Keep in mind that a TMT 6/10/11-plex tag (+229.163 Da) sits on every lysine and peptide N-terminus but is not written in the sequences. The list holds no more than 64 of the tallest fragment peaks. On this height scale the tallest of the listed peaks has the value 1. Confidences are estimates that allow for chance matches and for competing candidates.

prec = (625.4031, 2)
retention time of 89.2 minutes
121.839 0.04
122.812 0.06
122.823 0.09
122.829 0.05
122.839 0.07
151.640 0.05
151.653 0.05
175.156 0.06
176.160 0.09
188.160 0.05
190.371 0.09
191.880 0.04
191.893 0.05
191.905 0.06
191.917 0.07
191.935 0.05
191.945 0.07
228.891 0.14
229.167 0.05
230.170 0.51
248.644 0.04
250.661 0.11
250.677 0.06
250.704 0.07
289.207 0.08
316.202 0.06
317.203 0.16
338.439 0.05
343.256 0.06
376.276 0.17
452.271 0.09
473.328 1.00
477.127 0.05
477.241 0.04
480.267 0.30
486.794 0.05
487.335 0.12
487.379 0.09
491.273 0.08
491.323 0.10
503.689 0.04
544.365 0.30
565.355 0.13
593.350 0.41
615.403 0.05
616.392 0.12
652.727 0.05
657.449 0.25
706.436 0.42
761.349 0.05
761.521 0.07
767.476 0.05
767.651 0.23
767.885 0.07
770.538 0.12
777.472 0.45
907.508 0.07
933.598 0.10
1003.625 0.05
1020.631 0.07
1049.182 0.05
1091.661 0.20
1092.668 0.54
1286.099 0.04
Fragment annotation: [(376.276, "y1"), (473.328, "y2"), (544.365, "y3"), (657.449, "y4"), (770.538, "y5"), (933.598, "y6"), (317.203, "b1"), (480.267, "b2"), (593.350, "b3"), (706.436, "b4"), (777.472, "b5"), (289.207, "a1"), (452.271, "a2"), (565.355, "a3"), (616.392, "precursor-H2O++"), (230.170, "intact tag")]
Proposed sequence: SYILAPK, firm, 99%
Mass error: +5.5 ppm
Matched intensity: 54%
Bond coverage: 6 of 6
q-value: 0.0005
Protein: Large ribosomal subunit protein uL2 (rplB, A0A2A5L381)
Protein positions: 102-108
Organism: Lacticaseibacillus rhamnosus
Measured neutral mass: 1248.792 Da

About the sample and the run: Organism(s): Lacticaseibacillus rhamnosus. Sample conditions: strain: BS-Pro-8 (KCTC 15876BP); material: bacterial vesicles (extracellular vesicles and cell-derived vesicles, pooled); method: TMT 6-plex, nano-LC C18, Orbitrap Exploris 480; tmt channels: extracellular vesicles and cell-derived vesicles. Digested with trypsin. Precursors were fragmented using HCD.